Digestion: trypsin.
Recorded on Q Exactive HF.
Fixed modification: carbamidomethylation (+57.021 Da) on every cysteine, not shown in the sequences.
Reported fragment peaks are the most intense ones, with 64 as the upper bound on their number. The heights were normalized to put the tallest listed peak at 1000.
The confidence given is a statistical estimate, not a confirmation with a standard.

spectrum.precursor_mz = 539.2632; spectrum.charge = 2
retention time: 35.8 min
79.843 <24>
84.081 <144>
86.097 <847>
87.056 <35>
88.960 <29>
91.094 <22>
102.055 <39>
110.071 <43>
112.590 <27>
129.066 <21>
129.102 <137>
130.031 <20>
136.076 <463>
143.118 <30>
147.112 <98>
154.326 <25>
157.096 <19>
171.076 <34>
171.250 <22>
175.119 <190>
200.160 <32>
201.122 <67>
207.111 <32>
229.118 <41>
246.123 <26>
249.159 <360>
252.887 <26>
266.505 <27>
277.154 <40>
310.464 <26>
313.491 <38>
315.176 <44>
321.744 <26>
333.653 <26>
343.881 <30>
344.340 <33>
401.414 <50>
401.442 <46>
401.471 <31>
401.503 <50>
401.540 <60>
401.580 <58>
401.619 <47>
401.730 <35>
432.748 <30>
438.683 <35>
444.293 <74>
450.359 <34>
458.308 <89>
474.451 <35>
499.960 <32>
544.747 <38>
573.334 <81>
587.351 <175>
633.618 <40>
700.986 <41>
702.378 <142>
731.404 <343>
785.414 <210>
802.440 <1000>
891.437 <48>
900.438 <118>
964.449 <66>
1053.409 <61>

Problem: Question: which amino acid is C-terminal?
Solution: R, arginine.

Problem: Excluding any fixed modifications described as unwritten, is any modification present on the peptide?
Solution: Yes; oxidation on M3.

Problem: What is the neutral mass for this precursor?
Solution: 1076.512 Da = 2 × (m/z − 1.00728).

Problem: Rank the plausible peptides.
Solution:
1) LDM[Oxidation]DEALVR 99%

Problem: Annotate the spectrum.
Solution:
- imm(L/I), 86.097
- imm(E), 102.055
- y(1), 175.119
- a(2), 201.122
- b(2), 229.118
- y(4), 458.308
- y(5), 587.351
- y(6), 702.378
- y(7)-CH4SO, 785.414
- y(8)-CH4SO, 900.438
- y(8), 964.449

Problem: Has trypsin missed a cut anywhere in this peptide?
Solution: No.

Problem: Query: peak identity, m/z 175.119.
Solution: Identity of m/z 175.119: y(1) - the last residue (R), charge 1+.